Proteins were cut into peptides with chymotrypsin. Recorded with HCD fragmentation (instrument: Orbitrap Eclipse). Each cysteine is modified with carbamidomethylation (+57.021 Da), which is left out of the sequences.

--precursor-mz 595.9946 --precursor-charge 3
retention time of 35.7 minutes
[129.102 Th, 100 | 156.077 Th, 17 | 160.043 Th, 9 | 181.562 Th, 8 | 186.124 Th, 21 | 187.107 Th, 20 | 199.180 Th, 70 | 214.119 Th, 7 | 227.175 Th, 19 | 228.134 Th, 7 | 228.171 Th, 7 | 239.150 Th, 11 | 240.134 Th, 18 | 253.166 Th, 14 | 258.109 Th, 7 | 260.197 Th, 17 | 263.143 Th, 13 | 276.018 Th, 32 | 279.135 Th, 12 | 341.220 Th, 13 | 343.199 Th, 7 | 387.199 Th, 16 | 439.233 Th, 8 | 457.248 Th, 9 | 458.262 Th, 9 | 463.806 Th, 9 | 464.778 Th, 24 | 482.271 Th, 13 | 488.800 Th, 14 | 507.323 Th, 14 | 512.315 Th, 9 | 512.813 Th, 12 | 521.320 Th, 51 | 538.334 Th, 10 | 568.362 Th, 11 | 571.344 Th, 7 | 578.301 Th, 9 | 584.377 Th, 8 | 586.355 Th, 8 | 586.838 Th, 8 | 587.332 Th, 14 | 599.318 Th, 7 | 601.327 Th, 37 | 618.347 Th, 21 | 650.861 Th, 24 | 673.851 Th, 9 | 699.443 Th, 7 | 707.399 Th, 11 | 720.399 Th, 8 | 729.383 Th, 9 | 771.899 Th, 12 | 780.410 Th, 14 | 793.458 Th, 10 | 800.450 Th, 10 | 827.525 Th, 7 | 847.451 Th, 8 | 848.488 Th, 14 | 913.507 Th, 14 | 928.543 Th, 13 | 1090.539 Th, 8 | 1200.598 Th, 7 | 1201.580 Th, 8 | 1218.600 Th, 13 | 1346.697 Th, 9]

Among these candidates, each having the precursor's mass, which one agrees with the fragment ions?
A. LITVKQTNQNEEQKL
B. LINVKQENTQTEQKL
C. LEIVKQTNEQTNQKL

The peptide is LINVKQENTQTEQKL (B). Matched b and y ion counts: 3 for A, 10 for B and 1 for C.

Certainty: confident
Assigned peaks: a2 = 199.18; b2 = 227.18; y2 = 260.20; b3 = 341.22; y5 = 618.35; y11^2+ = 673.85; y6-17 = 729.38; y13-17^2+ = 771.90; y13^2+ = 780.41; y7 = 847.45; y9 = 1090.54; y10-18 = 1200.60; y10-17 = 1201.58; y10 = 1218.60; y11 = 1346.70